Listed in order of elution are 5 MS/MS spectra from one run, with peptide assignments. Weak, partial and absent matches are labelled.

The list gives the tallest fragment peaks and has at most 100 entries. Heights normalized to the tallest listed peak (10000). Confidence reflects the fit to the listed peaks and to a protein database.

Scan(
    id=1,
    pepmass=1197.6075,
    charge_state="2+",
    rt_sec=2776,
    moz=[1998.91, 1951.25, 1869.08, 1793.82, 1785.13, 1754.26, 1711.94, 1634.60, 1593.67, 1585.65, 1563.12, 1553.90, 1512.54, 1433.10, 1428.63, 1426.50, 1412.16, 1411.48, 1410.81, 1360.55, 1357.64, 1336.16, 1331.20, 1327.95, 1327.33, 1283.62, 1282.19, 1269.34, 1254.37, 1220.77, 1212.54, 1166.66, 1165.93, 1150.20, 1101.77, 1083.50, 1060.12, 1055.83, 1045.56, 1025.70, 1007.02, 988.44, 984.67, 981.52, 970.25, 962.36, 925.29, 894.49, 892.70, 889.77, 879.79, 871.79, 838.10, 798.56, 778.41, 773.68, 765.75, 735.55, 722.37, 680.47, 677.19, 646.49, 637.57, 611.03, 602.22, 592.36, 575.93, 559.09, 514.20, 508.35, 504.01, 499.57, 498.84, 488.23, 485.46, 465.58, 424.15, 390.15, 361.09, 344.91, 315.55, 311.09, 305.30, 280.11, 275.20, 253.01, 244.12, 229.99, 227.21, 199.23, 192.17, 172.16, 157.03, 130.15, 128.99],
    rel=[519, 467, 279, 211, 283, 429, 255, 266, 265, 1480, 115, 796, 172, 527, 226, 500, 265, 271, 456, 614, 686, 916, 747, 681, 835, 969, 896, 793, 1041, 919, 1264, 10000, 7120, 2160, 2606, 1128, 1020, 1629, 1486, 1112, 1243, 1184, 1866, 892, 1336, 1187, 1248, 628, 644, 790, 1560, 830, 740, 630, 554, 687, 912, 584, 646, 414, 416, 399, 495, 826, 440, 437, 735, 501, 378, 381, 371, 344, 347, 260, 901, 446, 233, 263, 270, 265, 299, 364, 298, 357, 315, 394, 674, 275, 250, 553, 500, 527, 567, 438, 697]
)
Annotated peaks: nothing assigned
Proposed peptide: unidentified

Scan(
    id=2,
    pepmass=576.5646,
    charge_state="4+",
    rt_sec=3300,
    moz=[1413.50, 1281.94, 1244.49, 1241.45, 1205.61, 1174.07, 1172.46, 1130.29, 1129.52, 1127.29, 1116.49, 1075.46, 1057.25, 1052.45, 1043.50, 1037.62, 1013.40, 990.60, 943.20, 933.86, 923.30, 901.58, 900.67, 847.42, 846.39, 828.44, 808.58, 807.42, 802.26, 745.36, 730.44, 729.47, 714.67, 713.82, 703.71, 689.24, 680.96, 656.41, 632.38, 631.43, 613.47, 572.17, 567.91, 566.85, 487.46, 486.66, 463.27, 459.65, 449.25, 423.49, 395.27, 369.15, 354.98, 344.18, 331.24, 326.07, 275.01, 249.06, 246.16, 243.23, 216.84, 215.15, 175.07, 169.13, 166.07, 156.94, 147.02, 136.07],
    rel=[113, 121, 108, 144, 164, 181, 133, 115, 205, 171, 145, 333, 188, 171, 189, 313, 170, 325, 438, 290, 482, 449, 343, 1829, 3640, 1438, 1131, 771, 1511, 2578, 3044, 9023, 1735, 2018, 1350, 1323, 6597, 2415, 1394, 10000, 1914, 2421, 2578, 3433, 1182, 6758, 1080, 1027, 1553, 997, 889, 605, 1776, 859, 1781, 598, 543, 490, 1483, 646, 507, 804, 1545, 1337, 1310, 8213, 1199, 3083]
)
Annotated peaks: 175.07 y1, 331.24 y2, 166.07 y2^2, 395.27 y6^2, 459.65 y7^2, 566.85 y9^2, 631.43 y10^2, 680.96 y11^2, 729.47 y12^2, 486.66 y12^3, 808.58 y14^2, 745.36 b7, 846.39 b8, 156.94 y1-18, 901.58 y7-17, 828.44 b8-18, 572.17 p-18^4, 136.07 imm(Y), 847.42 b8+i
Proposed peptide: YGVRVLGTPVETIELTEDRR [firm, 99%]
Bonds covered: 10 of 19
Protein match: Multifunctional protein CAD (CAD, P27708)
Location: 497-516
Residues whose order the peaks leave open: Y1-L6, T12-I13, L15-D18

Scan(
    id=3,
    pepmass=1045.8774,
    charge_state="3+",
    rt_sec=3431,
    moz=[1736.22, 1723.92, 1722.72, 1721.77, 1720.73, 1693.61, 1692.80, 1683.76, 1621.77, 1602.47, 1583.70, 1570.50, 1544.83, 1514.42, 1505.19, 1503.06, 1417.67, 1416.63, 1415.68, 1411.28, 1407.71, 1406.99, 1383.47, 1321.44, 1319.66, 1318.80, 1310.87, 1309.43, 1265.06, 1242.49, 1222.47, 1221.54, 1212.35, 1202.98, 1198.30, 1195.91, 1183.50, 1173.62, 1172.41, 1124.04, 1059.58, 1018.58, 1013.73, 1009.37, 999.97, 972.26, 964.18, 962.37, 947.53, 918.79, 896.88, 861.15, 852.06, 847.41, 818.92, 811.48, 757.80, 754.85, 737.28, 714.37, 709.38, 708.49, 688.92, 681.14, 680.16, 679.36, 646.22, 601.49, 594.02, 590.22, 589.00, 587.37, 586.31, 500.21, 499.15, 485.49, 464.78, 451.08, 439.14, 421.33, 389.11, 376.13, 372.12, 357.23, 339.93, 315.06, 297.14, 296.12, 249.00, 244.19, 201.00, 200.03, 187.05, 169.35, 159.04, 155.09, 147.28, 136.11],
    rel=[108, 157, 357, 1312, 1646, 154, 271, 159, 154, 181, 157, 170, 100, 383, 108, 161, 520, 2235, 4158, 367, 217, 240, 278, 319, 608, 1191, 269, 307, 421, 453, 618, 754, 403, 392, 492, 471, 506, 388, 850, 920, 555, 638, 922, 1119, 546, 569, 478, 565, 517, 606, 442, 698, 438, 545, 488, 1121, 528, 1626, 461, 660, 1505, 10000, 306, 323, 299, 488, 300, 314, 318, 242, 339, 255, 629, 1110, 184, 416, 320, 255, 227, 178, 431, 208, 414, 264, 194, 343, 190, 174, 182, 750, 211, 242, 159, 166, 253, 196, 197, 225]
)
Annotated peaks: 244.19 y2, 357.23 y3, 485.49 y4, 679.36 y6, 1221.54 y11, 1415.68 y13, 708.49 y13^2, 1411.28 y26^2, 187.05 b2, 315.06 b3, 372.12 b4, 500.21 b5, 754.85 b14^2, 1621.77 b15, 811.48 b15^2, 1720.73 b16, 861.15 b16^2, 947.53 y9-18, 159.04 a2, 1318.80 y12 or y24^2, 1222.47 y11+i, 1416.63 y13+i, 1721.77 b16+i
Proposed peptide: DAQGQPGLERAQQELVPPQQQASPPQLPK [firm, 99%]
Bonds covered: 12 of 28
Protein match: Protein transport protein Sec16A (SEC16A, O15027)
Location: 1047-1075
Residues whose order the peaks leave open: D1-A2, P6-E14, Q19-S23, P28-K29

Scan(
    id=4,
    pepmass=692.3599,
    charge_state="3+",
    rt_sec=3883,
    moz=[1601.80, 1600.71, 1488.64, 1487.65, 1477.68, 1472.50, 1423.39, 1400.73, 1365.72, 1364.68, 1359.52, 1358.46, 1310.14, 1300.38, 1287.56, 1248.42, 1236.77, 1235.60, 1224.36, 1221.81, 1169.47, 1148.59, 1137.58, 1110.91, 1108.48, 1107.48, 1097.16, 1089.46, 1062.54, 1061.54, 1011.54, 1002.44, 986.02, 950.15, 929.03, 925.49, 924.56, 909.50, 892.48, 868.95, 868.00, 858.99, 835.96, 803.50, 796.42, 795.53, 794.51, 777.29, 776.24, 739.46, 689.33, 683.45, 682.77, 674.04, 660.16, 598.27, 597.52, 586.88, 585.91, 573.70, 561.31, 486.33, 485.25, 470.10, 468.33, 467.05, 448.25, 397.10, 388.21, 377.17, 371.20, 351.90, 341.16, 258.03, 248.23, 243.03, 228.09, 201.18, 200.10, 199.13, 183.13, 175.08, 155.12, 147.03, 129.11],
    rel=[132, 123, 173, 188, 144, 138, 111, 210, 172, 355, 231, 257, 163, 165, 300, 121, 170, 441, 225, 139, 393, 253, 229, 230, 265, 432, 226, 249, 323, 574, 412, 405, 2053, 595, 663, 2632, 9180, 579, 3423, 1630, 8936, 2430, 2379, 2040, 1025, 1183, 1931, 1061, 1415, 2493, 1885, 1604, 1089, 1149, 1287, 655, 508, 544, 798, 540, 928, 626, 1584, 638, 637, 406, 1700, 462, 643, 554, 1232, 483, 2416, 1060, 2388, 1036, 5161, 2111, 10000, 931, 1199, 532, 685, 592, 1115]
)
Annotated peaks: 147.03 y1, 248.23 y2, 377.17 y3, 448.25 y4, 561.31 y5, 1107.48 y10, 1235.60 y11, 1364.68 y12, 682.77 y12^2, 1477.68 y13, 739.46 y13^2, 803.50 y14^2, 868.00 y15^2, 924.56 y16^2, 228.09 b2, 341.16 b3, 470.10 b4, 598.27 b5, 129.11 y1-18, 674.04 y12-18^2, 794.51 y14-18^2, 858.99 y15-18^2, 200.10 a2, 1108.48 y10+i, 1236.77 y11+i, 1365.72 y12+i
Proposed peptide: NLIEQLEQDKGM[Oxidation]VIAETK [firm, 99%]
Bonds covered: 12 of 17
Protein match: Golgin subfamily A member 4 (GOLGA4, Q13439)
Location: 353-370
Residues whose order the peaks leave open: N1-L2, D9-V13

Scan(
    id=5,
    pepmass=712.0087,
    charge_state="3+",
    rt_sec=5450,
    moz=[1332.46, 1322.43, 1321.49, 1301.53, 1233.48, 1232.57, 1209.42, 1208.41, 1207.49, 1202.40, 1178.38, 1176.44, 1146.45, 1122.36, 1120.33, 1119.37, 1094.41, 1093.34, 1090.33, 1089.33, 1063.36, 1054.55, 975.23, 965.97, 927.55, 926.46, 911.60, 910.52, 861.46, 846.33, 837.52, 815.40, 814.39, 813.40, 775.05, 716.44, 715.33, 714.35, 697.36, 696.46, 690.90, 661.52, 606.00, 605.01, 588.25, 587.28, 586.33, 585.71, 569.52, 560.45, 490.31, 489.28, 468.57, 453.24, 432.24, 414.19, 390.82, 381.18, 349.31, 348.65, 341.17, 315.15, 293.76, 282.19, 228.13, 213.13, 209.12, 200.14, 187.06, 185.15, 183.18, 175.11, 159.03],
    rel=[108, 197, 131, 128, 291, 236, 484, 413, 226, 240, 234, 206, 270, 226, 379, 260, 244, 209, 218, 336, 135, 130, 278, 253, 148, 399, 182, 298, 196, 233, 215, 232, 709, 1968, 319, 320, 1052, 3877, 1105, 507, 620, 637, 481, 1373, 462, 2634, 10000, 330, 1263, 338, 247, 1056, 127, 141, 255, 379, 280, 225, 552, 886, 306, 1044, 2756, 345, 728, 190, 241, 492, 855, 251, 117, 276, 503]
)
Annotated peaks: 175.11 y1, 813.40 y7, 926.46 y8, 861.46 b8, 605.01 b11^2, 661.52 b12^2, 697.36 y6-17, 348.65 y6-18^2 or b7-18^2, 714.35 y6 or b7, 814.39 y7+i, 927.55 y8+i
Proposed peptide: VEDGPSEFALYIVHESGER [good, 90%]
Bonds covered: 4 of 18
Protein match: Ras association domain-containing protein 4 (RASSF4, Q9H2L5)
Location: 212-230
Residues whose order the peaks leave open: V1-F8, A9-Y11, V13-E18

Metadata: The origin of the sample is Homo sapiens. Experimental condition: strain: MDA-MB-231; material: cell lysate; treatment: plated on fibrillar type I collagen; time: 90 min on collagen; extract: anti-GFP immunoprecipitation (GFP-Trap), on-bead digest. Proteins were digested with trypsin. Tandem mass spectra were obtained on Orbitrap Fusion by means of HCD fragmentation. Fragment tolerance: 0.5 m/z.